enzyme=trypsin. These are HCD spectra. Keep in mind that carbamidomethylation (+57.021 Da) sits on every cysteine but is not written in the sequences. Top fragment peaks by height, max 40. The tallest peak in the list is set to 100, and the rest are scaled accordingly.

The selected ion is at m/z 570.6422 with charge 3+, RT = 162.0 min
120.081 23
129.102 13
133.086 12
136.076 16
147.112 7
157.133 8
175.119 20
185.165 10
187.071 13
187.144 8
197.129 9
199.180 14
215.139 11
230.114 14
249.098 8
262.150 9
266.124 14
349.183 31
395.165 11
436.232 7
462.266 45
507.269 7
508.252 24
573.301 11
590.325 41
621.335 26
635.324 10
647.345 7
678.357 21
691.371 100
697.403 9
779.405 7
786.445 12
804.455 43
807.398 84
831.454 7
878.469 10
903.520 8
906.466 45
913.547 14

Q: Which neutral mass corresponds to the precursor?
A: 1708.905 Da, from (m/z − 1.00728) × 3.

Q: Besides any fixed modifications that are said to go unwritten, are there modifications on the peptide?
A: Yes. Reportable: deamidation on Q3.

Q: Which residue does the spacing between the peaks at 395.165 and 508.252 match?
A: Difference 113.087, in line with leucine or isoleucine (L/I) (residue mass 113.084).

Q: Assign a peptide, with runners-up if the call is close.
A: HQQ[+0.9840]LLGEVLTQLSSR
Confidence: 98%

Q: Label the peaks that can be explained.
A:
- y1 +R, 175.119
- y2 +S, 262.150
- y3 +S, 349.183
- y4 +L, 462.266
- y5 +Q, 590.325
- y6 +T, 691.371
- y7 +L, 804.455
- y8 +V, 903.520
- b2 +HQ, 266.124
- b3 +Q[+0.9840], 395.165
- b4 +L, 508.252
- b5 +L, 621.335
- b6 +G, 678.357
- b7 +E, 807.398
- b8 +V, 906.466
- y5-NH3, 573.301
- y7-H2O, 786.445
- b2-NH3, 249.098
- a7, 779.405
- a8, 878.469
- internal GE, 187.071
- internal LT-CO, 187.144
- internal LT-H2O, 197.129
- internal LT, 215.139
- internal TQ, 230.114